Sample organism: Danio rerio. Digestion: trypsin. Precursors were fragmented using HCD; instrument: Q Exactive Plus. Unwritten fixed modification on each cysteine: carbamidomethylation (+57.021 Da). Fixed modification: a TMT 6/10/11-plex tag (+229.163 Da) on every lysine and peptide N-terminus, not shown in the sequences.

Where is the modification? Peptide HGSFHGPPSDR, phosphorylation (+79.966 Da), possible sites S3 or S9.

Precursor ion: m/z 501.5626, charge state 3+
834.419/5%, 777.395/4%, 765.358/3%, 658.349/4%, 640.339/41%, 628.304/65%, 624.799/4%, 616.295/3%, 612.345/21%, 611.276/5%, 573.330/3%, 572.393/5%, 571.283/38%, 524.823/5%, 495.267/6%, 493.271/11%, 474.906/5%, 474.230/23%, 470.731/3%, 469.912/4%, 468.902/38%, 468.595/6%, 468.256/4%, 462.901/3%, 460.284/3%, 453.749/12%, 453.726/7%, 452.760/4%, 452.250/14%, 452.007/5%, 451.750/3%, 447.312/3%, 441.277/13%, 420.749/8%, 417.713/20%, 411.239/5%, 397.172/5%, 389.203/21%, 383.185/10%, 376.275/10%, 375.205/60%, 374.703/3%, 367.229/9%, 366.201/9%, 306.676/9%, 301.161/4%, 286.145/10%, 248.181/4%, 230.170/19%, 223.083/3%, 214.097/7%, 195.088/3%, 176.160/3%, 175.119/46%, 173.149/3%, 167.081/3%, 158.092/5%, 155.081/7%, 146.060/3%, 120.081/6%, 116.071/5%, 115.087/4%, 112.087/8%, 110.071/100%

Ion(s) y4 at 474.230, y5 at 571.283 and y6 at 628.304: match for S3, no match for S9. The modification lies on S3, hence HGS[Phospho]FHGPPSDR.

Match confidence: 99%
Annotated peaks: 110.071 -> imm H, 628.304 -> y6, 175.119 -> y1, 640.339 -> b4-H3PO4, 468.902 -> parent-H3PO4+++, 571.283 -> y5, 474.230 -> y4, 389.203 -> b5-H3PO4++, 417.713 -> b6-H3PO4++, 230.170 -> cleaved tag, 493.271 -> b3-H3PO4, 383.185 -> y7++, 286.145 -> y5++, 367.229 -> b1, 112.087 -> imm R-NH3, 155.081 -> int. GP, 120.081 -> imm F, 158.092 -> y1-NH3, 834.419 -> b6-H3PO4, 611.276 -> y6-NH3, 397.172 -> int. PPSD, 777.395 -> b5-H3PO4, 765.358 -> y7, 195.088 -> int. HG